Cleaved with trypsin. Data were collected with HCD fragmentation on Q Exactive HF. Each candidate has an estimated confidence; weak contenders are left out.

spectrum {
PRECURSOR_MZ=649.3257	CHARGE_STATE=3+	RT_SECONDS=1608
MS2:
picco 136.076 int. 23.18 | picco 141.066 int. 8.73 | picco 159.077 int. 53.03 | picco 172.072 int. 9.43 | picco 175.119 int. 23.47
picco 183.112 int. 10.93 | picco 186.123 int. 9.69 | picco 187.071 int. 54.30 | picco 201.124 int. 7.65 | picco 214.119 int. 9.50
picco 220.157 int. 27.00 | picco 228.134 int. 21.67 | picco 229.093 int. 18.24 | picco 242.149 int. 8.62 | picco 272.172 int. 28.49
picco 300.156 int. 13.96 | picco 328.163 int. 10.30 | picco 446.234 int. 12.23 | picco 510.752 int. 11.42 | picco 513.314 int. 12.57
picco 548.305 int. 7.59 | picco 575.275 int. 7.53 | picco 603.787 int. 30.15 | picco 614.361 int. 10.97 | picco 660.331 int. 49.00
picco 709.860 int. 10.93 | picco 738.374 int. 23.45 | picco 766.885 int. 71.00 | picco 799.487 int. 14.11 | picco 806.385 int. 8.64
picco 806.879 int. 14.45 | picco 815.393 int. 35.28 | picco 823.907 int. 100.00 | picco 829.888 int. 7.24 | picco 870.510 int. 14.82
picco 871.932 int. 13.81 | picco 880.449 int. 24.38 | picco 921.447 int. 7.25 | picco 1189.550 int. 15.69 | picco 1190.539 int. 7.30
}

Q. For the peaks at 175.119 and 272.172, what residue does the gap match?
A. The observed gap, 97.053, agrees with the residue mass of proline (P), 97.053.

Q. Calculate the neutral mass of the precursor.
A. The expression (m/z − 1.00728) × 3 evaluates to 1944.955 Da.

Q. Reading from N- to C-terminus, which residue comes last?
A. R = arginine.

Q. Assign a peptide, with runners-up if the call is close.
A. DALNGGVLGEEYYHRPR 99%

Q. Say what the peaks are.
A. [(136.076, "Imm-Y"), (159.077, "a2"), (172.072, "int. NG"), (175.119, "y1"), (187.071, "b2"), (214.119, "int. GGV"), (228.134, "int. LN"), (229.093, "int. NGG"), (272.172, "y2"), (300.156, "b3"), (328.163, "int. NGGV"), (446.234, "y6^2+"), (510.752, "y7^2+"), (548.305, "y4-17"), (575.275, "y8^2+"), (603.787, "y9^2+"), (660.331, "y10^2+"), (709.860, "y11^2+"), (738.374, "y12^2+"), (766.885, "y13^2+"), (815.393, "y14-17^2+"), (823.907, "y14^2+"), (871.932, "y15-17^2+"), (880.449, "y15^2+"), (1189.550, "y9-17")]

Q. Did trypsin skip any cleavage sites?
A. Count: 0.